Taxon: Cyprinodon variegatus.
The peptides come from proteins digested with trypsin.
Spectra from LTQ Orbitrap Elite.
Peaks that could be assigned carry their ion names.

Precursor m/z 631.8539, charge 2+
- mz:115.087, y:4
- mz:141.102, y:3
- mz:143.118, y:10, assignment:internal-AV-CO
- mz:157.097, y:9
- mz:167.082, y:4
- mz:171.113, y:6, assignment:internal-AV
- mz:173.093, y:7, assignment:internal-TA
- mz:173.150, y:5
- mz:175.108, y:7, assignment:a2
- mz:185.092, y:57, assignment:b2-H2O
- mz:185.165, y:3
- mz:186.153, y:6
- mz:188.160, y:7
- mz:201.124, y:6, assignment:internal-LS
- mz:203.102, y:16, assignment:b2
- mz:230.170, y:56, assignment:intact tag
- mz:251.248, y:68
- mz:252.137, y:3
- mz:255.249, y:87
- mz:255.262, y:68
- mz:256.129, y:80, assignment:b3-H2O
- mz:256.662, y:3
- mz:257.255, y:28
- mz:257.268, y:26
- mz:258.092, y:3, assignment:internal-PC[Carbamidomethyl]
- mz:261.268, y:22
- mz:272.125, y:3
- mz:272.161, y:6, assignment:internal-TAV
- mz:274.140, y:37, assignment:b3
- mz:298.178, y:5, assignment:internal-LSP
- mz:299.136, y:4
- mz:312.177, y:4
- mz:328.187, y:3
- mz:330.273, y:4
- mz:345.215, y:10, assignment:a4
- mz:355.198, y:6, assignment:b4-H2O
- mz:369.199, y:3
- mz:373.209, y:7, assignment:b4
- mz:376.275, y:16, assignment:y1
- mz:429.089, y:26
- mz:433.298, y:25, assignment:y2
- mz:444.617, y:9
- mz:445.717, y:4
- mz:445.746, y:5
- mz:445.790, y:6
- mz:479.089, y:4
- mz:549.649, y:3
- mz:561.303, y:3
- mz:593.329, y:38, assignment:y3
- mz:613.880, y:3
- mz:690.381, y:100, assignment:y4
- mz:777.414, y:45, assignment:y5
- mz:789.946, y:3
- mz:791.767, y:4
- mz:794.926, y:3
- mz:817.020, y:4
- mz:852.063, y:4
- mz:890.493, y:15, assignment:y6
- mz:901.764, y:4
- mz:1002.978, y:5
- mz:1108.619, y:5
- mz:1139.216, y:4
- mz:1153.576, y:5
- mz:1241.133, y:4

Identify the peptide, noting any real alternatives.
#1 TTAVLSPC[Carbamidomethyl]GK[TMT6plex] [0.99]

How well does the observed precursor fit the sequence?
The calculated m/z comes out at 631.8524, for an error of +2.3 ppm.

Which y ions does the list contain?
y1, y2, y3, y4, y5 and y6.

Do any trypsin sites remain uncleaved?
Zero.